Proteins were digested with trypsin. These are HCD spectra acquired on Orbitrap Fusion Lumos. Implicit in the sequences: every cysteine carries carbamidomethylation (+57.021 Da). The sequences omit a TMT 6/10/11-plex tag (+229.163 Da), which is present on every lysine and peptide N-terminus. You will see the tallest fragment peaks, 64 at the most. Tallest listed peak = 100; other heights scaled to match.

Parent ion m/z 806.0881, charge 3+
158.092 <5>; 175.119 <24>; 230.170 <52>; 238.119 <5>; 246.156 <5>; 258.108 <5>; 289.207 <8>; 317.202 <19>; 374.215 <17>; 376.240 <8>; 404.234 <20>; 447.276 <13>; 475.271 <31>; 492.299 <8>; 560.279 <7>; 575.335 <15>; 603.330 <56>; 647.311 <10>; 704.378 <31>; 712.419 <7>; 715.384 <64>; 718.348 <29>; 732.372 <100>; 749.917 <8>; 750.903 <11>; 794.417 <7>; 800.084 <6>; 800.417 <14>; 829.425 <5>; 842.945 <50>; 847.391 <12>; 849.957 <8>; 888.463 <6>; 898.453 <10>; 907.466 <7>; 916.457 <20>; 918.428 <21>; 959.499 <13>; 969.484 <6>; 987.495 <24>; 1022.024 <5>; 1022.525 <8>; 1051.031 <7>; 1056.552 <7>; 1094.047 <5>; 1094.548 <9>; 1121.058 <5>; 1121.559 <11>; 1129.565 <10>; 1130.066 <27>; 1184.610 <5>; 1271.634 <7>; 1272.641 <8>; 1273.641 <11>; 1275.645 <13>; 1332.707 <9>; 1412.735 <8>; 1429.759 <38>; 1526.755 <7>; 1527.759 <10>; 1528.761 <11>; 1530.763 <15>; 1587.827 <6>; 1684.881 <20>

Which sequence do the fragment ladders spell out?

Precursor m/z 806.0881 at 3+ works out to 2415.242 Da neutral mass.

y series, read from the C-terminus, beginning at water plus a proton (19.018):
y1 175.119: +156.101 = R
y2 246.156: +71.037 = A
y3 374.215: +128.059 = Q
y? 560.279: +186.064 = perhaps W, or A + D, or E + G (order unknown)
y? 647.311: +87.032 = S
y? 718.348: +71.037 = A
y? 847.391: +129.043 = E
y? 918.428: +71.037 = A
y? 1332.707: +414.279 = perhaps G + K(+229.16) (order unknown)
y? 1429.759: +97.052 = P
y? 1587.827: +158.068 = perhaps A + S, or G + T (order unknown)
y? 1684.881: +97.054 = P
Gap from the last y ion to MH+: 731.37 = a gap, left open

The b-ion series, read from the N-terminus, with a start of 1.007 (one proton):
b1 317.202: +316.195 = S with the terminal +229.16
b2 404.234: +87.032 = S
b3 475.271: +71.037 = A
b4 603.330: +128.059 = Q
b5 732.372: +129.042 = E
b6 829.425: +97.053 = P
b7 916.457: +87.032 = S
b8 987.495: +71.038 = A

Partial sequence: SSAQEPSAP{414.279}AEAS{186.064}QAR.

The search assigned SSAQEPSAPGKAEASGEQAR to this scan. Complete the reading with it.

414.279: GK[TMT6plex], 414.279 by calculation
186.064: GE, 186.064 by calculation
Calculated mass 2415.240 Da; observed 2415.242 Da.

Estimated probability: 99%
Labelled peaks:
175.119	y1
246.156	y2
374.215	y3
560.279	y5
647.311	y6
718.348	y7
847.391	y8
918.428	y9
1332.707	y11
1429.759	y12
715.384	y12++
750.903	y13++
1587.827	y14
794.417	y14++
1684.881	y15
842.945	y15++
907.466	y16++
317.202	b1
404.234	b2
475.271	b3
603.330	b4
732.372	b5
829.425	b6
916.457	b7
987.495	b8
749.917	b11++
849.957	b13++
1022.024	b17++
158.092	y1-NH3
1412.735	y12-NH3
898.453	b7-H2O
969.484	b8-H2O
289.207	a1
376.240	a2
447.276	a3
575.335	a4
704.378	a5
888.463	a7
959.499	a8
800.084	prec-H2O+++
800.417	prec-NH3+++
258.108	QE internal
712.419	PGKAE internal
230.170	intact tag
1022.525	b17++ iso1